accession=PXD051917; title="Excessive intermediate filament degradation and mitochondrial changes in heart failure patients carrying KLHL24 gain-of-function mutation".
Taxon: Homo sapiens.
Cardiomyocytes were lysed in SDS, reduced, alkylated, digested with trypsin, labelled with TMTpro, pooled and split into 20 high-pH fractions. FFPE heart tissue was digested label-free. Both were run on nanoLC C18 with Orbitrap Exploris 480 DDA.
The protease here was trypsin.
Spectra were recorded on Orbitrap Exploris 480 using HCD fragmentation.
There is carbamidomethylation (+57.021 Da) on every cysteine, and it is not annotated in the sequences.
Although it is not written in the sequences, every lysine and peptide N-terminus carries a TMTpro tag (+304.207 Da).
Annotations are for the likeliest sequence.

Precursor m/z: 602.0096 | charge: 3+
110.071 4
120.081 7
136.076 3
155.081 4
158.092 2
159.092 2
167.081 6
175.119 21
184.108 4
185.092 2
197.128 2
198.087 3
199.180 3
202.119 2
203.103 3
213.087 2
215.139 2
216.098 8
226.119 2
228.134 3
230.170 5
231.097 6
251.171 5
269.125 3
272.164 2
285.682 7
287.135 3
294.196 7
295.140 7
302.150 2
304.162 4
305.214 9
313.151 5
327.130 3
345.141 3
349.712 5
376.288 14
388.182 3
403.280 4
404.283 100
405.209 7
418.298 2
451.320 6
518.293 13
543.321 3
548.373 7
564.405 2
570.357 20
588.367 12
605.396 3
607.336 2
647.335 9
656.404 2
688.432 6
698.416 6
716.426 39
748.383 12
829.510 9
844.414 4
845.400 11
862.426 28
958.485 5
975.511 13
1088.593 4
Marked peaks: 175.119 (y(1)), 304.162 (y(2)), 405.209 (y(3)), 518.293 (y(4)), 647.335 (y(5)), 748.383 (y(6)), 862.426 (y(7)), 975.511 (y(8)), 1088.593 (y(9)), 404.283 (b(1)), 588.367 (b(3)), 716.426 (b(4)), 829.510 (b(5)), 158.092 (y(1)-NH3), 287.135 (y(2)-NH3), 388.182 (y(3)-NH3), 844.414 (y(7)-H2O), 845.400 (y(7)-NH3), 958.485 (y(8)-NH3), 570.357 (b(3)-H2O), 698.416 (b(4)-H2O), 376.288 (a(1)), 688.432 (a(4)), 167.081 (internal-PS-H2O), 185.092 (internal-PS), 197.128 (internal-LT-H2O), 198.087 (internal-SQ-H2O), 203.103 (internal-TE-CO), 213.087 (internal-TE-H2O), 215.139 (internal-LT), 216.098 (internal-SQ), 228.134 (internal-LN), 231.097 (internal-TE), 295.140 (internal-PSQ-H2O), 313.151 (internal-PSQ), 327.130 (internal-NTE-H2O), 345.141 (internal-NTE), 305.214 (cleaved tag)
Assignment: VPSQLLNTELTER
Estimated confidence: 99%
Molecular formula: C72[13C]7H135N19[15N]2O26; Error: +0.4 ppm; Backbone bonds with an ion: 11 of 12; Protein match: Peroxidasin homolog (PXDN, Q92626); Protein's organism: Homo sapiens; Neutral mass: 1803.007 Da; Residues the ladder does not order: P2-S3